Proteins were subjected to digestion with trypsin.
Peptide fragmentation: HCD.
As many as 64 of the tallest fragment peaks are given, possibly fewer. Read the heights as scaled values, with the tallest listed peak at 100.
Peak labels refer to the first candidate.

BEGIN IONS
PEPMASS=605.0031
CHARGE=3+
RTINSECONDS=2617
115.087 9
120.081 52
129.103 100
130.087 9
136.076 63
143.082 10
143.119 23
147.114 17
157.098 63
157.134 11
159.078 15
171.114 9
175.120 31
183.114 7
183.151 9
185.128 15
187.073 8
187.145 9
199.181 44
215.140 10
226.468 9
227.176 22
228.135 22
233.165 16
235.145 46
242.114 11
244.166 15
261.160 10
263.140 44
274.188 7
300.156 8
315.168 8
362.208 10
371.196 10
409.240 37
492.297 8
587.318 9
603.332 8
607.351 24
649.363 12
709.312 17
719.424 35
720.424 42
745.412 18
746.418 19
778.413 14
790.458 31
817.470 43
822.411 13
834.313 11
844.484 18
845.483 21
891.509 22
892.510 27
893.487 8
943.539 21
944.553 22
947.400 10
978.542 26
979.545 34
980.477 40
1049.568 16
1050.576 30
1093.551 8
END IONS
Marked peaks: 175.120: y1 +R, 720.424: y6, 817.470: y7 +P, 409.240: y7 2+, 143.082: b2 +AA, 115.087: a2
Potential peptides:
1. AAQEIALADLPPTHPIR - 90%
Mods: none; Error: -1.1 ppm; Bond coverage: 4 of 16; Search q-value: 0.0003; Residues the ladder does not order: Q3-L10, P12-I16